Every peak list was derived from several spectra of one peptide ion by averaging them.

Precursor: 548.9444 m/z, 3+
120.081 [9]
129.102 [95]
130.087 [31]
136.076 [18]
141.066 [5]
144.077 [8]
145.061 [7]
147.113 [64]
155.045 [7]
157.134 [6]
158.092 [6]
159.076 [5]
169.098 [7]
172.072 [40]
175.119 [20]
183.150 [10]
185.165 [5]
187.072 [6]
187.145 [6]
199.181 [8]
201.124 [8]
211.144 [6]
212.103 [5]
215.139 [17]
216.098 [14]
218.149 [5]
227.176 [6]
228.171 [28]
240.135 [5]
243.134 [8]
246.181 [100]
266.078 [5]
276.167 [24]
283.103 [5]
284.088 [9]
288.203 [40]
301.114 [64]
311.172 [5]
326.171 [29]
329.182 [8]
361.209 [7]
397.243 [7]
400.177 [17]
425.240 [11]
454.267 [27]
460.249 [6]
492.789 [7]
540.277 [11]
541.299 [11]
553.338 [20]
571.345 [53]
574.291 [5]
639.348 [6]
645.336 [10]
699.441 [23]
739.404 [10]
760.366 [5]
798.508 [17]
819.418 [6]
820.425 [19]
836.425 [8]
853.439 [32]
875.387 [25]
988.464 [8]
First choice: SGALAGTVLN[Deamidated]DANNQAK (99%)
Chemical formula: C67H113N21O27
Theoretical neutral mass: 1643.8115 Da
Protein's organism: Escherichia coli
Labelled peaks:
120.081 [9] <unknown>
129.102 [95] <y1-H2O>
130.087 [31] <y1-NH3>
136.076 [18] <unknown>
141.066 [5] <unknown>
144.077 [8] <unknown>
145.061 [7] <b2>
147.113 [64] <y1>
155.045 [7] <unknown>
157.134 [6] <unknown>
158.092 [6] <unknown>
159.076 [5] <unknown>
169.098 [7] <unknown>
172.072 [40] <unknown>
175.119 [20] <unknown>
183.150 [10] <unknown>
185.165 [5] <unknown>
187.072 [6] <unknown>
187.145 [6] <unknown>
199.181 [8] <unknown>
201.124 [8] <y2-NH3>
211.144 [6] <unknown>
212.103 [5] <unknown>
215.139 [17] <unknown>
216.098 [14] <b3>
218.149 [5] <y2>
227.176 [6] <unknown>
228.171 [28] <unknown>
240.135 [5] <unknown>
243.134 [8] <unknown>
246.181 [100] <unknown>
266.078 [5] <unknown>
276.167 [24] <unknown>
283.103 [5] <unknown>
284.088 [9] <unknown>
288.203 [40] <unknown>
301.114 [64] <unknown>
311.172 [5] <b4-H2O>
326.171 [29] <unknown>
329.182 [8] <b4>
361.209 [7] <unknown>
397.243 [7] <unknown>
400.177 [17] <unknown>
425.240 [11] <unknown>
454.267 [27] <unknown>
460.249 [6] <y4>
492.789 [7] <unknown>
540.277 [11] <b7-H2O>
541.299 [11] <unknown>
553.338 [20] <unknown>
571.345 [53] <unknown>
574.291 [5] <y5>
639.348 [6] <b8-H2O>
645.336 [10] <y6>
699.441 [23] <unknown>
739.404 [10] <unknown>
760.366 [5] <y7>
798.508 [17] <unknown>
819.418 [6] <unknown>
820.425 [19] <unknown>
836.425 [8] <unknown>
853.439 [32] <unknown>
875.387 [25] <y8>
988.464 [8] <y9>

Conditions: Sample: Escherichia coli. Fragmentation = HCD.